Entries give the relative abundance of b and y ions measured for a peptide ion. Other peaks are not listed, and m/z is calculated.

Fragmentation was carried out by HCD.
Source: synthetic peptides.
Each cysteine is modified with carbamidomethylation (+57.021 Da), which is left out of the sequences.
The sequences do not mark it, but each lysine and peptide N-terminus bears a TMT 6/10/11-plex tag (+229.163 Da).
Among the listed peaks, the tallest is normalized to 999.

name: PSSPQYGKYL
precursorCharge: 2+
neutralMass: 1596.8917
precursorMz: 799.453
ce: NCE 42
Peak: 327.2230 / 50 <b1>
Peak: 414.2550 / 699 <b2>
Peak: 501.2870 / 999 <b3>
Peak: 652.3741 / 270 <b8^2+>
Peak: 709.4446 / 559 <y4>
Peak: 726.3984 / 480 <b5>
Peak: 733.9058 / 90 <b9^2+>
Peak: 872.5079 / 390 <y5>
Peak: 889.4617 / 160 <b6>
Peak: 946.4832 / 150 <b7>
Peak: 1000.5665 / 70 <y6>
Peak: 1097.6193 / 519 <y7>
Peak: 1184.6512 / 90 <y8>

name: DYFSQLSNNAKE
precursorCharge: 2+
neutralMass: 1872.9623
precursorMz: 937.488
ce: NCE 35
Peak: 345.1971 / 999 <b1>
Peak: 505.3183 / 419 <y2>
Peak: 508.2605 / 548 <b2>
Peak: 576.3555 / 306 <y3>
Peak: 655.3289 / 387 <b3>
Peak: 690.3984 / 226 <y4>
Peak: 742.3609 / 274 <b4>
Peak: 804.4413 / 177 <y5>
Peak: 863.9619 / 210 <b11^2+>
Peak: 870.4195 / 419 <b5>
Peak: 891.4733 / 467 <y6>
Peak: 983.5035 / 274 <b6>
Peak: 1004.5574 / 226 <y7>
Peak: 1070.5356 / 113 <b7>
Peak: 1132.6160 / 97 <y8>
Peak: 1184.5785 / 64 <b8>
Peak: 1219.6479 / 177 <y9>
Peak: 1298.6215 / 81 <b9>
Peak: 1366.7164 / 32 <y10>
Peak: 1369.6586 / 48 <b10>
Peak: 1529.7798 / 48 <y11>

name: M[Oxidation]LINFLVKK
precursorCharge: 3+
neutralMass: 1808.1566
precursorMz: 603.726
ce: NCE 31
Peak: 367.2704 / 270 <y2^2+>
Peak: 376.2757 / 519 <y1>
Peak: 377.2056 / 350 <b1>
Peak: 416.8047 / 380 <y3^2+>
Peak: 473.3467 / 310 <y4^2+>
Peak: 490.2897 / 200 <b2>
Peak: 546.8809 / 260 <y5^2+>
Peak: 660.4444 / 589 <y7^2+>
Peak: 716.9865 / 999 <y8^2+>
Peak: 733.5336 / 430 <y2>
Peak: 832.6021 / 300 <y3>
Peak: 864.4851 / 240 <b5>
Peak: 945.6861 / 110 <y4>
Peak: 977.5692 / 150 <b6>
Peak: 1076.6376 / 80 <b7>
Peak: 1092.7545 / 60 <y5>
Peak: 1206.7975 / 80 <y6>
Peak: 1433.8955 / 40 <b8>

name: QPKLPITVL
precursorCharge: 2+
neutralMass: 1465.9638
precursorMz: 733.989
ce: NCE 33
Peak: 231.1703 / 30 <y2>
Peak: 332.2180 / 20 <y3>
Peak: 358.2288 / 539 <b1>
Peak: 463.3154 / 370 <b4^2+>
Peak: 511.8418 / 60 <b5^2+>
Peak: 542.3548 / 50 <y5>
Peak: 568.3838 / 789 <b6^2+>
Peak: 618.9077 / 999 <b7^2+>
Peak: 655.4389 / 30 <y6>
Peak: 668.4418 / 709 <b8^2+>
Peak: 812.5394 / 50 <b3>
Peak: 925.6235 / 110 <b4>
Peak: 1109.7495 / 280 <y8>
Peak: 1135.7604 / 20 <b6>

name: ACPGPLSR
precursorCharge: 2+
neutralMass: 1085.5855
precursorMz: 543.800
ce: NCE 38
Peak: 175.1190 / 789 <y1>
Peak: 262.1510 / 80 <y2>
Peak: 301.2073 / 360 <b1>
Peak: 461.2380 / 759 <b2>
Peak: 472.2878 / 80 <y4>
Peak: 529.3093 / 100 <y5>
Peak: 558.2907 / 20 <b3>
Peak: 615.3122 / 999 <b4>
Peak: 626.3621 / 589 <y6>
Peak: 786.3927 / 330 <y7>
Peak: 825.4490 / 290 <b6>
Peak: 912.4811 / 220 <b7>

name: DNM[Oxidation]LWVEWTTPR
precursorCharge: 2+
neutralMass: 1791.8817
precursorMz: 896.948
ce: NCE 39
Peak: 175.1190 / 307 <y1>
Peak: 272.1717 / 714 <y2>
Peak: 345.1971 / 999 <b1>
Peak: 373.2194 / 252 <y3>
Peak: 395.1981 / 22 <y6^2+>
Peak: 459.2401 / 593 <b2>
Peak: 474.2671 / 143 <y4>
Peak: 606.2755 / 176 <b3>
Peak: 660.3464 / 768 <y5>
Peak: 719.3596 / 220 <b4>
Peak: 789.3890 / 230 <y6>
Peak: 888.4574 / 296 <y7>
Peak: 905.4388 / 143 <b5>
Peak: 1004.5073 / 55 <b6>
Peak: 1074.5367 / 274 <y8>
Peak: 1133.5498 / 110 <b7>
Peak: 1187.6207 / 154 <y9>

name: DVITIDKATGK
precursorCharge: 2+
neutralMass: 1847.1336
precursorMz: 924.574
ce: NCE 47
Peak: 345.1971 / 999 <b1>
Peak: 376.2757 / 100 <y1>
Peak: 433.2972 / 100 <y2>
Peak: 444.2656 / 480 <b2>
Peak: 481.8236 / 10 <y5^2+>
Peak: 534.3448 / 80 <y3>
Peak: 557.3496 / 240 <b3>
Peak: 605.3820 / 80 <y4>
Peak: 658.3973 / 120 <b4>
Peak: 771.4814 / 20 <b5>
Peak: 886.5083 / 70 <b6>
Peak: 962.6399 / 20 <y5>

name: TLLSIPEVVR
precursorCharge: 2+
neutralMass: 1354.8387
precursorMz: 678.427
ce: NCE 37
Peak: 175.1190 / 999 <y1>
Peak: 274.1874 / 90 <y2>
Peak: 331.2179 / 659 <b1>
Peak: 373.2558 / 500 <y3>
Peak: 444.3019 / 579 <b2>
Peak: 502.2984 / 20 <y4>
Peak: 557.3860 / 490 <b3>
Peak: 599.3511 / 470 <y5>
Peak: 644.4180 / 929 <b4>
Peak: 712.4352 / 130 <y6>
Peak: 757.5021 / 859 <b5>
Peak: 799.4672 / 490 <y7>
Peak: 854.5549 / 10 <b6>
Peak: 912.5513 / 410 <y8>
Peak: 983.5975 / 370 <b7>
Peak: 1025.6354 / 410 <y9>
Peak: 1082.6659 / 130 <b8>
Peak: 1181.7343 / 110 <b9>

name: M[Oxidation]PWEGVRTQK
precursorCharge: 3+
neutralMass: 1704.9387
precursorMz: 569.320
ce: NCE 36
Peak: 303.1946 / 20 <y3^2+>
Peak: 376.2757 / 180 <y1>
Peak: 377.2056 / 170 <b1>
Peak: 381.2452 / 30 <y4^2+>
Peak: 430.7794 / 20 <y5^2+>
Peak: 459.2901 / 859 <y6^2+>
Peak: 504.3343 / 150 <y2>
Peak: 523.8114 / 40 <y7^2+>
Peak: 605.3820 / 300 <y3>
Peak: 616.8511 / 50 <y8^2+>
Peak: 660.3377 / 30 <b3>
Peak: 665.3774 / 999 <y9^2+>
Peak: 761.4831 / 20 <y4>
Peak: 789.3802 / 70 <b4>
Peak: 846.4017 / 60 <b5>
Peak: 917.5730 / 20 <y6>
Peak: 945.4702 / 10 <b6>
Peak: 1046.6156 / 20 <y7>
Peak: 1329.7477 / 70 <y9>

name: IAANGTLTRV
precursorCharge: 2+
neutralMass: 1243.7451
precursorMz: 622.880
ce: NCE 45
Peak: 118.0863 / 50 <y1>
Peak: 274.1874 / 150 <y2>
Peak: 343.2543 / 999 <b1>
Peak: 375.2350 / 110 <y3>
Peak: 414.2914 / 839 <b2>
Peak: 485.3285 / 709 <b3>
Peak: 488.3191 / 80 <y4>
Peak: 564.3403 / 50 <b9^2+>
Peak: 589.3668 / 40 <y5>
Peak: 599.3714 / 410 <b4>
Peak: 646.3882 / 100 <y6>
Peak: 656.3929 / 619 <b5>
Peak: 757.4406 / 609 <b6>
Peak: 760.4312 / 80 <y7>
Peak: 831.4683 / 110 <y8>
Peak: 870.5247 / 90 <b7>
Peak: 902.5054 / 290 <y9>